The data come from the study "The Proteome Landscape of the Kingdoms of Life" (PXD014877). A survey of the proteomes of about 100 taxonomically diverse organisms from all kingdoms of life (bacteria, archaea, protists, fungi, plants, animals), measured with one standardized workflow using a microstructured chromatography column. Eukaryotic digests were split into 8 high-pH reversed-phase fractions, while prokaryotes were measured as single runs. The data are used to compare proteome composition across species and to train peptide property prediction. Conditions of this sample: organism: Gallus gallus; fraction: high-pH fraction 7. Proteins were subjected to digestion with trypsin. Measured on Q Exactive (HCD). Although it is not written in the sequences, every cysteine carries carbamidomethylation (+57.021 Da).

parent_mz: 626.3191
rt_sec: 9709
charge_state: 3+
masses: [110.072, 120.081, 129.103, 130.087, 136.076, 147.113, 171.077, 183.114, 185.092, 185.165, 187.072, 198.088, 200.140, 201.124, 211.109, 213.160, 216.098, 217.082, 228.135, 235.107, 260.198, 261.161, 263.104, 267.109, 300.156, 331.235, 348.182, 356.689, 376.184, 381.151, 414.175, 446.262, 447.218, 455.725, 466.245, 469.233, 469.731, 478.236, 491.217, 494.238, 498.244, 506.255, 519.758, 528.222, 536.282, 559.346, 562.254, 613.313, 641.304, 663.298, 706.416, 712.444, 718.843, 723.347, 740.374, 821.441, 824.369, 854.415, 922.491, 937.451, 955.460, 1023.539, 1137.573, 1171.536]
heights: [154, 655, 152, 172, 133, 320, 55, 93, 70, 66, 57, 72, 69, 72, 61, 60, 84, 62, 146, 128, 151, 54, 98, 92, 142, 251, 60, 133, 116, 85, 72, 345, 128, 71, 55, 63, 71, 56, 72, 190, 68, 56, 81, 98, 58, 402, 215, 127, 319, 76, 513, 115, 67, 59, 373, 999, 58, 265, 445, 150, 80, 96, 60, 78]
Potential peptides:
1. LNEHFVNTTDFLDAIK (0.99)
PTMs: none
Elemental formula: C85H129N21O27
Matched intensity: 83%
Bond coverage: 13 of 15
Neutral mass: 1875.935 Da
Fragment ions: y7 at 821.44, Imm-F at 120.08, y6 at 706.42, y8 at 922.49, y5 at 559.35, b6 at 740.37, y4 at 446.26, y1 at 147.11, b5 at 641.30, b7 at 854.42, y3 at 331.24, b4 at 494.24, y1-NH3 at 130.09, Imm-H at 110.07, y1-H2O at 129.10, y2 at 260.20, b8-H2O at 937.45, b2 at 228.14, int. LDA at 300.16, int. DF-CO at 235.11, a5 at 613.31, int. DF at 263.10, int. NEHF at 528.22, y9 at 1023.54, int. EH at 267.11, int. NEH at 381.15, int. NT at 216.10, b9-H2O²⁺ at 519.76, b8 at 955.46, b10 at 1171.54, int. NT-H2O at 198.09, int. EHF at 414.18, int. DFLD at 491.22, b8-H2O²⁺ M+1 at 469.73, a2 at 200.14, int. HFVN at 498.24, b8-H2O²⁺ at 469.23, int. TD at 217.08, b2-NH3 at 211.11, y10 at 1137.57, b6-NH3 at 723.35, int. DA at 187.07, b8²⁺ at 478.24, a4 at 466.25, int. FL at 261.16